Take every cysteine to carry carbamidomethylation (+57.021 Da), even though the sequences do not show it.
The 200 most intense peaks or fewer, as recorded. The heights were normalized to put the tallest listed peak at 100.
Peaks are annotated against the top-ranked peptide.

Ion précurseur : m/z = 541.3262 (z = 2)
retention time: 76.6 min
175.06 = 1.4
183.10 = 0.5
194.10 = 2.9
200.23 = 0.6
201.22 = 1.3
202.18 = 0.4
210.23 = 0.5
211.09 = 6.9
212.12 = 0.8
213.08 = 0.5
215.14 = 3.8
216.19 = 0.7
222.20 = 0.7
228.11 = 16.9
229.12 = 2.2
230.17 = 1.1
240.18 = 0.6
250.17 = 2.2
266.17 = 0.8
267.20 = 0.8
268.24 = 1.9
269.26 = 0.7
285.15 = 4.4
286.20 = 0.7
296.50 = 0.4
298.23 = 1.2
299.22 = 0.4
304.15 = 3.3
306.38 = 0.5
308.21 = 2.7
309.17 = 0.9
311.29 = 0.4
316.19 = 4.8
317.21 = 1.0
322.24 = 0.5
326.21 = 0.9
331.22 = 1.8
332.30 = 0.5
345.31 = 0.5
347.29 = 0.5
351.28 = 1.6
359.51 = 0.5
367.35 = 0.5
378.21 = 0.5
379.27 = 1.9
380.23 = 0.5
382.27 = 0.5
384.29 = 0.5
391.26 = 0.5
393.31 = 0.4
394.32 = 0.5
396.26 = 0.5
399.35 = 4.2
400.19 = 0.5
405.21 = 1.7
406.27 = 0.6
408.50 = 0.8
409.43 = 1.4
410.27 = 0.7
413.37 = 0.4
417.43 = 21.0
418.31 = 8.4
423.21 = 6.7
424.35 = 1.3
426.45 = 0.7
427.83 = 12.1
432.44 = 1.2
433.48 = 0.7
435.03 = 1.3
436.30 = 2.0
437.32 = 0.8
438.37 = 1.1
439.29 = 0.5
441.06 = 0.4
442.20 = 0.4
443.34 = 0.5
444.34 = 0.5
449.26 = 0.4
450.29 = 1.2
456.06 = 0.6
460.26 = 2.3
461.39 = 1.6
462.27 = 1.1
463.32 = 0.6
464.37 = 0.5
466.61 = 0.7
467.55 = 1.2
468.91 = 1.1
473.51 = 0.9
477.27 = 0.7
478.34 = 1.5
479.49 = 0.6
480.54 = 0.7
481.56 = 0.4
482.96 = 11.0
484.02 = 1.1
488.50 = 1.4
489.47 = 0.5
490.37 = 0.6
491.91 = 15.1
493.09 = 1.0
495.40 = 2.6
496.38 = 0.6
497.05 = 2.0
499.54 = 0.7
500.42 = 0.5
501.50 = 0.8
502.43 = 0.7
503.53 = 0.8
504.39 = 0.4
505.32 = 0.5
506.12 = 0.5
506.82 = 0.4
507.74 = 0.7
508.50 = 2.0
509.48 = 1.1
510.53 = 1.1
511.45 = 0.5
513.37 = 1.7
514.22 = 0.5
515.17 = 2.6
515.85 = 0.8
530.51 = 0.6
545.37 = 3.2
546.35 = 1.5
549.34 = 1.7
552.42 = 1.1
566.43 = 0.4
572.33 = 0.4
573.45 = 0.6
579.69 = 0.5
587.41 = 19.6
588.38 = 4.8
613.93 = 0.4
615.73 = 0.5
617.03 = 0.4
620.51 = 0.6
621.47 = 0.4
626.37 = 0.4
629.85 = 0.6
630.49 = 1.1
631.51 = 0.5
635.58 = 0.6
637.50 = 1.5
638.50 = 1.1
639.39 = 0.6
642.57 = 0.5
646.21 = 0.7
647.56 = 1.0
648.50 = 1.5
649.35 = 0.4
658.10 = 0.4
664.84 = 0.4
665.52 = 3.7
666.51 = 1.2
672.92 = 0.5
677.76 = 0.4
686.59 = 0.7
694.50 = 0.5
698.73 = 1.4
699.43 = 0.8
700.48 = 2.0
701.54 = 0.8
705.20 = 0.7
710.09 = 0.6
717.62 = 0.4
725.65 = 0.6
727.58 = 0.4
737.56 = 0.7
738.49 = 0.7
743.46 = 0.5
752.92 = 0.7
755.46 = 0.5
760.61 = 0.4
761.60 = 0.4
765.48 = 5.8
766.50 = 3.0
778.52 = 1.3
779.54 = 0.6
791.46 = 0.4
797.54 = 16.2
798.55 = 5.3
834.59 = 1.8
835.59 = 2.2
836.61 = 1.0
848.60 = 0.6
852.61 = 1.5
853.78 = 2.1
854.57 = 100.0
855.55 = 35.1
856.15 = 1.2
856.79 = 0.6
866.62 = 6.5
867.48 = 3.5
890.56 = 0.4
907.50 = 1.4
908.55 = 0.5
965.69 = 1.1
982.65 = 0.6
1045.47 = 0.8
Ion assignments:
m/z 304.15: y2 +ER
m/z 417.43: y3 +L
m/z 587.41: y5 +GI
m/z 797.54: y7 +PL
m/z 854.57: y8 +G
m/z 427.83: y8^2
m/z 491.91: y9^2 +Q
m/z 228.11: b2 +VQ
m/z 285.15: b3 +G
m/z 495.40: b5 +PL
m/z 665.52: b7 +GI
m/z 482.96: y9-H2O^2
m/z 211.09: b2-NH3
m/z 496.38: b5+i
m/z 588.38: y5+i
m/z 666.51: b7+i
m/z 798.55: y7+i
m/z 855.55: y8+i
Best candidate: VQGPLGILER, probability 0.90
Modifications: none | Chemical formula: C48H84N14O14 | Precursor mass error: +8.0 ppm | Matched intensity: 58% | Bond coverage: 6 of 9 | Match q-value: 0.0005 | Order not fixed by the main ion series: P4-L5, G6-I7, E9-R10

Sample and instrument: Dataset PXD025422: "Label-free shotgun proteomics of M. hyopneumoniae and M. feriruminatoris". Species listed for the study: Mesomycoplasma hyopneumoniae 232 and Mycoplasma feriruminatoris. Recorded for this sample: strain: 232; material: cells; medium: Hayflick medium without glucose with 0.5% sodium pyruvate; time: 48 h growth. The peptides come from proteins digested with trypsin. Data were collected with CID fragmentation on LTQ Orbitrap Velos. Fragment tolerance: 0.5 m/z.